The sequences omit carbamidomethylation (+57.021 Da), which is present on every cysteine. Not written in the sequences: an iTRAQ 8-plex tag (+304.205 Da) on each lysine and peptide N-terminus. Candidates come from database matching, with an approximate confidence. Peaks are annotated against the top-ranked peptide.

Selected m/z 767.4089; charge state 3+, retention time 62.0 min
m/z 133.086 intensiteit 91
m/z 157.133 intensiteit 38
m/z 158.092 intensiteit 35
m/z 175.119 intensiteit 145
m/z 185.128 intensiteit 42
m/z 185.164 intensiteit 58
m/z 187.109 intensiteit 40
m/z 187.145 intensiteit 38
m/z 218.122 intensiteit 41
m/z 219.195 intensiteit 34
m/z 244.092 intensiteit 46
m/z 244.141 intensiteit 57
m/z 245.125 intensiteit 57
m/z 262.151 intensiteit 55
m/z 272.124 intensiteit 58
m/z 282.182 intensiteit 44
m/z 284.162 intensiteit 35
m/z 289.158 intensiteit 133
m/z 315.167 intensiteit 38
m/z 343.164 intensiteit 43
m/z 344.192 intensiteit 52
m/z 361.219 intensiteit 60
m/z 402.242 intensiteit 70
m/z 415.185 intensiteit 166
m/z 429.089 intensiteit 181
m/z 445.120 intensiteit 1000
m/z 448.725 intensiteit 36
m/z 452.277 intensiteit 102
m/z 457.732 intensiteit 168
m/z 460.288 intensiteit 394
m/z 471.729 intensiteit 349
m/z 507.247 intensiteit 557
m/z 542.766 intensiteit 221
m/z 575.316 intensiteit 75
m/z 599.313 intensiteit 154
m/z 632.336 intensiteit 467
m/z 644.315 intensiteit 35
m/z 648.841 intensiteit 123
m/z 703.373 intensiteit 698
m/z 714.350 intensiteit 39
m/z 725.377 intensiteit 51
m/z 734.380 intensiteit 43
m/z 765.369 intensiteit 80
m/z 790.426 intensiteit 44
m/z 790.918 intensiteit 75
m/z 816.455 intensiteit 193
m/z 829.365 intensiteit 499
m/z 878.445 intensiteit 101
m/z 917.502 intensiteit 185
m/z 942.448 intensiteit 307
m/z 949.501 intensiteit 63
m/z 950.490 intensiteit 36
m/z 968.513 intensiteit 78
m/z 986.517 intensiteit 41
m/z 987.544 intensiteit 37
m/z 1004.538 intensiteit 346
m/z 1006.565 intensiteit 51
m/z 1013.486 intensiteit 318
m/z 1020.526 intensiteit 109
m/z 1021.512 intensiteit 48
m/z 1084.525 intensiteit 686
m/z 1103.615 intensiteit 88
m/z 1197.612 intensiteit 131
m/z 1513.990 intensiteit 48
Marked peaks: y1 175.119; y2 262.151; y3 361.219; y4 460.288; y5 575.316; y6 632.336; y7 703.373; y8 816.455; y9 917.502; y10 1004.538; y11 1103.615; b1 452.277; b2 599.313; b3 714.350; b4 829.365; b5 942.448; b6 1013.486; b7 1084.525; b8 1197.612; y1-NH3 158.092; y2-H2O 244.141; y2-NH3 245.125; y3-NH3 344.192; y10-H2O 986.517; b4-CH4SO 765.369; b5-CH4SO 878.445; b6-CH4SO 949.501; b7-CH4SO 1020.526; int IA-CO 157.133; int IA 185.128; int VS 187.109; int AGD 244.092; int GDV 272.124; int AGDV 343.164; int DDIA 415.185; b6-CH4SO isotope 950.490
Peptide call: FM(ox)DDIAALVSTIAGDVVSR, secure
Formula: C93[13C]7H166N25[15N]O33S | Monoisotopic mass: 2299.2037 Da | Precursor error: +0.5 ppm | Explained intensity: 62% | Backbone bonds with an ion: 18 of 18 | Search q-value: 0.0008 | Measured neutral mass: 2299.205 Da | Stretches of unproven order: none

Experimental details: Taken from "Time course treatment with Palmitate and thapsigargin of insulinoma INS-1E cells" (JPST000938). Source species: Rattus rattus. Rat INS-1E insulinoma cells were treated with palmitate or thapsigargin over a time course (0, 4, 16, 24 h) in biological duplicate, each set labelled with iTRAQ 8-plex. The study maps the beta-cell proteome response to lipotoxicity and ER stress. Sample details: material: INS-1E insulinoma cells; strain: INS-1E. Digest: trypsin. Which instrument and fragmentation? LTQ Orbitrap Velos and HCD.